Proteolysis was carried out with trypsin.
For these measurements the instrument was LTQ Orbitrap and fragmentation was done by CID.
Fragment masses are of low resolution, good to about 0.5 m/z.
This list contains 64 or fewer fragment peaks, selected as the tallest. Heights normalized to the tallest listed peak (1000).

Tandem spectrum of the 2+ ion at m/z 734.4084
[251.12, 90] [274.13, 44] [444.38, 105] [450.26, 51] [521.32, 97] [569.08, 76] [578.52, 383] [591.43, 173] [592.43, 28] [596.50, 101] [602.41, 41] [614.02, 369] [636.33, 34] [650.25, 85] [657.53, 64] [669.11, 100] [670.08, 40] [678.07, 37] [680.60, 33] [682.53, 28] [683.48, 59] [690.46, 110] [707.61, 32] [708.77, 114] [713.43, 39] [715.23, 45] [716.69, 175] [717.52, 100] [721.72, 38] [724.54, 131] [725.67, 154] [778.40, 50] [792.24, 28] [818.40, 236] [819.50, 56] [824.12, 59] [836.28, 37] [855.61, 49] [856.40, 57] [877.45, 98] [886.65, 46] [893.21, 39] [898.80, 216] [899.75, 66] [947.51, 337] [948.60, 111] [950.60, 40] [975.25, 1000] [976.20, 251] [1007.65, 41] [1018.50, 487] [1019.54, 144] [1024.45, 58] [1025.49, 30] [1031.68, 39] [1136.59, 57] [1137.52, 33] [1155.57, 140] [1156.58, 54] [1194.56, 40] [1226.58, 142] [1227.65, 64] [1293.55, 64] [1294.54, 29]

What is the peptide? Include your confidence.
* LQAHAEQVFGLVR (prob. 0.99)

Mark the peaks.
y2 at 274.13; y4 at 444.38; y5 at 591.43; y6 at 690.46; y7 at 818.40; y8 at 947.51; y9 at 1018.50; y10 at 1155.57; y10²⁺ at 578.52; y11 at 1226.58; y11²⁺ at 614.02; y12²⁺ at 678.07; b4 at 450.26; b5 at 521.32; b6 at 650.25; b7 at 778.40; b8 at 877.45; b9 at 1024.45; b11 at 1194.56; b12 at 1293.55; y12-H2O²⁺ at 669.11; precursor-H2O²⁺ at 725.67; y5 iso1 at 592.43; y7 iso1 at 819.50; y8 iso1 at 948.60; y9 iso1 at 1019.54; b9 iso1 at 1025.49; y10 iso1 at 1156.58; y11 iso1 at 1227.65; b12 iso1 at 1294.54